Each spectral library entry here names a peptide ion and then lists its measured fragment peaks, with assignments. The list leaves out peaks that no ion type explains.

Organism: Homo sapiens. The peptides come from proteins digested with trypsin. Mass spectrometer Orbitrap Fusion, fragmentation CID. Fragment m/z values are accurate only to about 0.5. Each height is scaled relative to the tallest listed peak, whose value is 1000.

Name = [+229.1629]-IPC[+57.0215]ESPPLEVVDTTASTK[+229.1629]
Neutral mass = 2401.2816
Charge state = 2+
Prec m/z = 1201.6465
343.28	152 = b1
564.40	209 = y3
635.35	147 = y4
729.47	247 = b4
736.38	145 = y5
785.15	126 = y13-H2O++
794.04	336 = y13++
816.44	388 = b5
837.48	679 = y6
952.51	304 = y7
1021.61	140 = y17-H2O++
1030.57	1000 = y17++
1051.57	362 = y8
1123.63	146 = b8
1150.84	506 = y9
1252.70	213 = b9
1351.76	130 = b10
1450.81	147 = b11
1489.85	166 = y12
1565.89	505 = b12
1586.91	850 = y13
1587.91	143 = y13 iso1
1673.97	426 = y14
1838.93	111 = b15
Confidence in the match: 0.99

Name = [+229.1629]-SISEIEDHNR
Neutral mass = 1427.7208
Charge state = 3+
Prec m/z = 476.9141
213.58	181 = y3++
289.14	148 = y2
317.22	65 = b1
326.82	154 = y5-H2O++
392.31	430 = y6++
426.17	228 = y3
430.30	93 = b2
456.72	102 = y7++
471.19	1000 = parent-H2O+++
517.33	96 = b3
541.28	295 = y4
557.04	67 = y9++
618.41	64 = a4
627.98	62 = b9++
646.40	720 = b4
647.39	145 = b4 iso1
652.21	60 = y5-H2O
670.27	409 = y5
671.26	99 = y5 iso1
759.47	152 = b5
Confidence in the match: 0.99

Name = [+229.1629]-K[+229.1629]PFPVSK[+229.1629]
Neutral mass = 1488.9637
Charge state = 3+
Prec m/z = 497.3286
294.28	697 = b1++
376.31	766 = y1
463.31	1000 = y2
587.28	804 = b1
659.43	880 = y4
Confidence in the match: 0.90

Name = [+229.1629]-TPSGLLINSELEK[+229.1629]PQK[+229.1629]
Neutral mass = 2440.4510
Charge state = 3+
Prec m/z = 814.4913
479.92	187 = y4++
601.45	547 = y3
602.34	215 = y3 iso1
798.67	1000 = b6
799.75	380 = b6 iso1
808.46	340 = parent-H2O+++
911.43	168 = b7
921.18	663 = b13++
958.79	195 = y4
1033.77	244 = b15++
1056.33	931 = y15++
Confidence in the match: 0.99

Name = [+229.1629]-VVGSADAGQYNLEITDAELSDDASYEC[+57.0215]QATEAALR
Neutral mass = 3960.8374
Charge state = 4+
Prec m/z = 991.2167
430.31	227 = y4
660.46	545 = y6
758.48	472 = b6
829.55	234 = b7
859.45	332 = y8
893.89	230 = y16++
950.19	252 = y17++
1014.56	260 = b9
1019.51	399 = y9
1031.89	506 = b18++
1050.57	290 = y19++
1132.26	255 = b20++
1148.54	568 = y10
1149.43	250 = y10 iso1
1158.61	474 = y21++
1215.18	353 = y22++
1279.72	1000 = y23++
1282.56	306 = b23++
1311.34	302 = y11
1326.03	232 = b24++
1393.17	331 = y25++
1398.75	354 = y12
1399.69	232 = y12 iso1
1646.69	260 = b14
Confidence in the match: 0.99

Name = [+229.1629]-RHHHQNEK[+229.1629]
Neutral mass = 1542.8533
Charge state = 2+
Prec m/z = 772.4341
376.23	436 = y1
386.32	213 = b1
619.39	187 = y3
660.44	262 = b3
747.47	167 = y4
763.71	1000 = parent-H2O++
797.45	150 = b4
884.56	500 = y5
1039.52	113 = b6
1158.66	326 = y7
1168.58	216 = b7
Confidence in the match: 0.99